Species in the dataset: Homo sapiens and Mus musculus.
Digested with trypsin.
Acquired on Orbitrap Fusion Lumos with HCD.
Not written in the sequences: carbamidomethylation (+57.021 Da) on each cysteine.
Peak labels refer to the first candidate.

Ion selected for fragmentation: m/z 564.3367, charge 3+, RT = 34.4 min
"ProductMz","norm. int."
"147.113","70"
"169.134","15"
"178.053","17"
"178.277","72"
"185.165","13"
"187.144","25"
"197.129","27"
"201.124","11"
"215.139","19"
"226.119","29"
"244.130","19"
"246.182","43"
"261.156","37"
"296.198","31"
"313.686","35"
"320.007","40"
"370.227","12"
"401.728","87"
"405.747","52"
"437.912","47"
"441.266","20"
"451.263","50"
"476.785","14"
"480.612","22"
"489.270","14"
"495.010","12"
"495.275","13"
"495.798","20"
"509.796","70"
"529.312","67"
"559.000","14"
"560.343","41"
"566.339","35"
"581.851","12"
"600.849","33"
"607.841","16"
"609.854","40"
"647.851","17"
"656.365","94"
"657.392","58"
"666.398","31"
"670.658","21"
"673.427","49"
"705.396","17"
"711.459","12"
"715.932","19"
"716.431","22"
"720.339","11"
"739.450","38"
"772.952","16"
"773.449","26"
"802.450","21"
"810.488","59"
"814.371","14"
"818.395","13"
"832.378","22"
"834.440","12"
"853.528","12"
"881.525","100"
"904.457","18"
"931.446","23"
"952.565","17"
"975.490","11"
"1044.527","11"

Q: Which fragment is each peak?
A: 147.113: y1; 261.156: y2; 560.343: y5; 673.427: y6; 952.565: y9; 476.785: y9^2+; 581.851: y11^2+; 529.312: b5; 313.686: b6^2+; 739.450: b7; 370.227: b7^2+; 810.488: b8; 405.747: b8^2+; 881.525: b9; 441.266: b9^2+; 509.796: b10^2+; 566.339: b11^2+; 609.854: b12^2+; 666.398: b13^2+; 715.932: b14^2+; 772.952: b15^2+; 244.130: y2-NH3; 600.849: b12-H2O^2+; 657.392: b13-H2O^2+; 711.459: a7; 853.528: a9; 187.144: internal-IT-CO; 197.129: internal-IT-H2O; 201.124: internal-SI; 215.139: internal-IT; 716.431: b14^2+ isotope; 773.449: b15^2+ isotope

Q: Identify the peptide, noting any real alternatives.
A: RSITAPLAAHISLVNK (prob. 99%)

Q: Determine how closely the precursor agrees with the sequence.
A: A theoretical m/z of 564.3369 puts the error at -0.4 ppm.

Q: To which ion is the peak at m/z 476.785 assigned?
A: Ion y9^2+ is the peak at m/z 476.785: the last 9 residues (AAHISLVNK), charge 2+.

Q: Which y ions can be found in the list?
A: y1, y2, y5, y6, y9 and y11.